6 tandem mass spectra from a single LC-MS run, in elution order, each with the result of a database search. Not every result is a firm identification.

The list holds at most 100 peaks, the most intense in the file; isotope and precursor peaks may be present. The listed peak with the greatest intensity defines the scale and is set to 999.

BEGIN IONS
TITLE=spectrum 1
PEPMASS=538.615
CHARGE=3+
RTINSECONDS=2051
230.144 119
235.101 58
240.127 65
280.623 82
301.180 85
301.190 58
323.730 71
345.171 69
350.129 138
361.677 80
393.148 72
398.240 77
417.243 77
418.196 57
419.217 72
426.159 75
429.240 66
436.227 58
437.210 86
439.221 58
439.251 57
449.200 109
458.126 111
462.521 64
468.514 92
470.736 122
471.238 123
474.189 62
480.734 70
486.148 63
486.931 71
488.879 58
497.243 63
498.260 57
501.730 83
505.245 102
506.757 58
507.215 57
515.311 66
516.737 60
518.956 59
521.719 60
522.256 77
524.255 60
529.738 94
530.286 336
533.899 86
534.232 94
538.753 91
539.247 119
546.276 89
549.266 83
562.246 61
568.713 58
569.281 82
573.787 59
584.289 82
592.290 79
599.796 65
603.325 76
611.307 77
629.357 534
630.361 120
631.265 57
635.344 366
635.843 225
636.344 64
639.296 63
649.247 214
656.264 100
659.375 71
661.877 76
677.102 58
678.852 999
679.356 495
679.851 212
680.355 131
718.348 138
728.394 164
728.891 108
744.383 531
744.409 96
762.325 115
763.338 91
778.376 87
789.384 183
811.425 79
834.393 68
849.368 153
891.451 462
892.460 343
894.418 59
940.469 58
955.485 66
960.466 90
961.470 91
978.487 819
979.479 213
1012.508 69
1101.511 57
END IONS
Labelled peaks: b3 345.17; y4 417.24; y11^2 635.34; y11^2 isotope 635.84; y11^2 2nd isotope 636.34; y6 659.38; y12^2 678.85; y12^2 isotope 679.36; y13^2 728.39; y13^2 isotope 728.89; b8 955.49
Best hit: [+57.0215]-TVSPDRLELEAAQK
Estimated confidence: low, 40%

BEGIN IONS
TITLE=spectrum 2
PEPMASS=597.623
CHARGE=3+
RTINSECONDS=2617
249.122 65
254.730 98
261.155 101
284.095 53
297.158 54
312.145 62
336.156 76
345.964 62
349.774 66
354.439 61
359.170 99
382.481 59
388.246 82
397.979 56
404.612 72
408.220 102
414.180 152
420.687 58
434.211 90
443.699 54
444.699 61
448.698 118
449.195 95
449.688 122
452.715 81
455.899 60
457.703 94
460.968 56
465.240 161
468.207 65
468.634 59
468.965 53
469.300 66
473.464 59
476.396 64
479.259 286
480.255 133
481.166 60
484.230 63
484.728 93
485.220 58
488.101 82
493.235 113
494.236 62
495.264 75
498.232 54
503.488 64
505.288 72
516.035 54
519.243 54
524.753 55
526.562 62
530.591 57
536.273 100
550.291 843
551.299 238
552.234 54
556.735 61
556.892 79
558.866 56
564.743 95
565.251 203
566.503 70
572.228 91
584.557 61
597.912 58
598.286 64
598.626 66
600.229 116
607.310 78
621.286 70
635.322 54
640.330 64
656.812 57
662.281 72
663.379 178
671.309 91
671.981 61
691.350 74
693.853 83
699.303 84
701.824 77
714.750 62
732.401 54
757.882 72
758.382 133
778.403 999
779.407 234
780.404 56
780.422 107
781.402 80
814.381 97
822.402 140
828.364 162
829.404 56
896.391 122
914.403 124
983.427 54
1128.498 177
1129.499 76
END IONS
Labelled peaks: a2 249.12; y2 261.16; y3 408.22; b6^2 414.18; b7-18^2 448.70; b7^2 457.70; y4 479.26; b8-18^2 498.23; y5 550.29; y5 isotope 551.30; b9^2 564.74; b4 600.23; b10^2 621.29; b11^2 656.81; y6 663.38; a5 671.31; b5 699.30; y13^2 757.88; y7 778.40; y7 isotope 779.41; y7 2nd isotope 780.40; b14-17^2 814.38; y14^2 822.40; b7-18 896.39; b7 914.40; b9 1128.50; b9 isotope 1129.50
Best hit: FEEH[+57.0215]VQSVDIAAFNK
Estimated confidence: low, 55%
Close rivals: FEE[+57.0215]HVQSVDIAAFNK - very low, 10%

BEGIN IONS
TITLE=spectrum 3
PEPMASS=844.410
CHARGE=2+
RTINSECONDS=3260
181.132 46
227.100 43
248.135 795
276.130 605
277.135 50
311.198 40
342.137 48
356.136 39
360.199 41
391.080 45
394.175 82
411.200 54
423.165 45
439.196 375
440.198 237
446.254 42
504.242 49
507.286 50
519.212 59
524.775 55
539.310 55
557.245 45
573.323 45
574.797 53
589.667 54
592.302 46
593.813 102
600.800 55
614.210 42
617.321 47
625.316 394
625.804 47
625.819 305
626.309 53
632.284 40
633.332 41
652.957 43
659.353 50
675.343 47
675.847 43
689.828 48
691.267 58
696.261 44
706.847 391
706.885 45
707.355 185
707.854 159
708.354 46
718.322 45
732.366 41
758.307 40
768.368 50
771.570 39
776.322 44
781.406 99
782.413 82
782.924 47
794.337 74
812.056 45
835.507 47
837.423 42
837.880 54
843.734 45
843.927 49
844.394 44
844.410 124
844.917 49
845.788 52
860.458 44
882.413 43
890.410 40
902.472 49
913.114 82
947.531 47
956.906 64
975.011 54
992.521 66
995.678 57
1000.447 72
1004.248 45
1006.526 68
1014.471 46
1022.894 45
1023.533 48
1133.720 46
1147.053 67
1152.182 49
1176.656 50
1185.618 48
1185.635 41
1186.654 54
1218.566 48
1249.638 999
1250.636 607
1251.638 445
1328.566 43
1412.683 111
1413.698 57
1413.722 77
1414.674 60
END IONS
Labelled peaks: none made
Best hit: none found

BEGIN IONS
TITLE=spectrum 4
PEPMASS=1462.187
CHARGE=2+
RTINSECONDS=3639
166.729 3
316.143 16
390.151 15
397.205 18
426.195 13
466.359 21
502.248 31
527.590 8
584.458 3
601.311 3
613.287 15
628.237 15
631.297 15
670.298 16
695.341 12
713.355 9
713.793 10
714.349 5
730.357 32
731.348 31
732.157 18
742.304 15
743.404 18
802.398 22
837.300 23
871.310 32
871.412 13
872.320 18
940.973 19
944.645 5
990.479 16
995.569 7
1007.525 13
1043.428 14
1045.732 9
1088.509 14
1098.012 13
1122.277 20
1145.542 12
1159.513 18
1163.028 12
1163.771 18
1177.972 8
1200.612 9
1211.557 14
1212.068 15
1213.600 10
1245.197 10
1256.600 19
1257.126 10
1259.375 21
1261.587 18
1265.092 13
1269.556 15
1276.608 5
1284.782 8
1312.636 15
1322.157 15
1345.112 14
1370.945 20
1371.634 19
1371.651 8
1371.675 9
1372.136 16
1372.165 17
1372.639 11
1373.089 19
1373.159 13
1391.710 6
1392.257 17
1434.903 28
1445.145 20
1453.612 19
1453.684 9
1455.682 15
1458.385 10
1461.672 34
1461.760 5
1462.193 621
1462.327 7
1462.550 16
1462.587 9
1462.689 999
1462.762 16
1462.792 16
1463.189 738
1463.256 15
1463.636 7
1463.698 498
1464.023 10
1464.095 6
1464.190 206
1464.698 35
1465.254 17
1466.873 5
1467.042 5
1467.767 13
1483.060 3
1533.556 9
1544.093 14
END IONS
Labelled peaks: b5 502.25; b6 601.31; y5 628.24; b7 730.36; y6 742.30; y7 871.31; y7 isotope 872.32; b9 990.48; y19-18^2 1088.51; y10 1211.56; b23^2 1256.60; b12 1276.61; b24-17^2 1312.64; b25^2 1371.65; b13-18 1371.68; precursor-17^2 1453.68; precursor^2 1462.19
Best hit: VSDTVVEPYNATLSVHQLVENTDETY
Estimated confidence: moderate, 65%

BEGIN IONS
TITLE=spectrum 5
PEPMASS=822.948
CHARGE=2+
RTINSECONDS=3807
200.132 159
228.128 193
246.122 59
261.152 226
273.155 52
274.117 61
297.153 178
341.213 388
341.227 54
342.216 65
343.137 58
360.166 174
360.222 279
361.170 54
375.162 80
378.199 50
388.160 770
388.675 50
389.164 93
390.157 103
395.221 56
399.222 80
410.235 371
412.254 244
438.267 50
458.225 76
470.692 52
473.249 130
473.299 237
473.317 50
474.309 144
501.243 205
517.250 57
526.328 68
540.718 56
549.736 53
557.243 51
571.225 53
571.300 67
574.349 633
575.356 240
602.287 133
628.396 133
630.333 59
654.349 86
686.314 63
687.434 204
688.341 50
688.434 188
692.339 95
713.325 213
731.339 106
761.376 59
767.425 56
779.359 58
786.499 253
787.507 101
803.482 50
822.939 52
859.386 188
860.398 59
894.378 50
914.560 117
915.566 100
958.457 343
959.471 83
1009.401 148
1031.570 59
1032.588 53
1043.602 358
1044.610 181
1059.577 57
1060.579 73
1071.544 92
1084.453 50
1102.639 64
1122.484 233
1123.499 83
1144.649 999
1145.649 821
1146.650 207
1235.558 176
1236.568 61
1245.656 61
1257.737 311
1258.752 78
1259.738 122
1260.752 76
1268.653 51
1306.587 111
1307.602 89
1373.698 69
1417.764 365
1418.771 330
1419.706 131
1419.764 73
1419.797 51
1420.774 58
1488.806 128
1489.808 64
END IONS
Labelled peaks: b2 228.13; y2 261.15; a3 360.17; y3 360.22; a3 isotope 361.17; b3 388.16; b3 isotope 389.16; a4 473.25; y4 473.32; b4 501.24; y5 574.35; y5 isotope 575.36; b5 602.29; y6 687.43; b6-18 713.33; b6 731.34; y7 786.50; y7 isotope 787.51; b7 859.39; b7 isotope 860.40; y8 914.56; y8 isotope 915.57; b8 958.46; y9 1043.60; y9 isotope 1044.61; b9 1071.54; y10 1144.65; y10 isotope 1145.65; y10 2nd isotope 1146.65; y11 1257.74; b11-17 1268.65; y12 1417.76; y12 isotope 1418.77; y12 2nd isotope 1419.76; y12 3rd isotope 1420.77; y13 1488.81; y13 isotope 1489.81
Best hit: [+57.0215]-VAC[+57.0215]ITEQVLTLVNK
Estimated confidence: high, 90%
Theoretical neutral mass: 1643.8916 Da

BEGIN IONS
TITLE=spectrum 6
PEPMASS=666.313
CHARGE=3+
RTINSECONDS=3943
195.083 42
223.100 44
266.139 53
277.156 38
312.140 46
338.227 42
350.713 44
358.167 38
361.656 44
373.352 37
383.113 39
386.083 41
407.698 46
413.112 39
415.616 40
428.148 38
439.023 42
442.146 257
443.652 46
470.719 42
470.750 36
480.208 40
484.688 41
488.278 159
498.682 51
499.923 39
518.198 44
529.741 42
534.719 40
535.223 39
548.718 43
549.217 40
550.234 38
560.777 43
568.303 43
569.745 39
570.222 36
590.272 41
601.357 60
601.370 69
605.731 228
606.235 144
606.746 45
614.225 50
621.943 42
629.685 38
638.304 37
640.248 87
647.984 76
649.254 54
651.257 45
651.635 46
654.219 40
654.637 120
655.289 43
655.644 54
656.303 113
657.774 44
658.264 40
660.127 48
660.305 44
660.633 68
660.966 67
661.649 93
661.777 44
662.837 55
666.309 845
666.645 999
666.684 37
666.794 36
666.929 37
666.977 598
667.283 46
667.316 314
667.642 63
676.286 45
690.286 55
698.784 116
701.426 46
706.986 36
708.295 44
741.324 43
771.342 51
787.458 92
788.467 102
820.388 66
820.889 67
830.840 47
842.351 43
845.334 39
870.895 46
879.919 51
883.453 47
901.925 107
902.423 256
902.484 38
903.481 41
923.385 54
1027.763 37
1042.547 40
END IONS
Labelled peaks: b2 195.08; y6^2 350.71; b8^2 442.15; y4 488.28; b9^2 498.68; b5-18 570.22; y5 601.37; b11^2 605.73; b11^2 isotope 606.24; b12-18^2 640.25; b12^2 649.25; precursor-18^3 660.31; precursor-17^3 660.63; precursor-17^3 isotope 660.97; precursor^3 666.31; precursor^3 isotope 666.65; b13^2 698.78; y7 787.46; y15^2 820.39; y15^2 isotope 820.89; y16^2 901.93; y8 902.48; y8 isotope 903.48
Best hit: GHYTEGAELVDSVLDVVR and a potassium ion in place of a proton (+37.956 Da), position not fixed by the fragments
Estimated confidence: low, 40%

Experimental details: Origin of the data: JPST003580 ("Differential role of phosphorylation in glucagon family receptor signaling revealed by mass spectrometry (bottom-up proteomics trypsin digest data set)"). Source species: Homo sapiens. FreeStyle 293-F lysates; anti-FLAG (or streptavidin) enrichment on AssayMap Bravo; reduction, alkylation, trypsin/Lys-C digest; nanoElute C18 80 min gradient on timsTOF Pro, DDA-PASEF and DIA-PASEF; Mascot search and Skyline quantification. The sample: strain: FreeStyle 293-F; material: cells; treatment: vehicle (DMSO); time: 10 min. The peptides come from proteins digested with trypsin.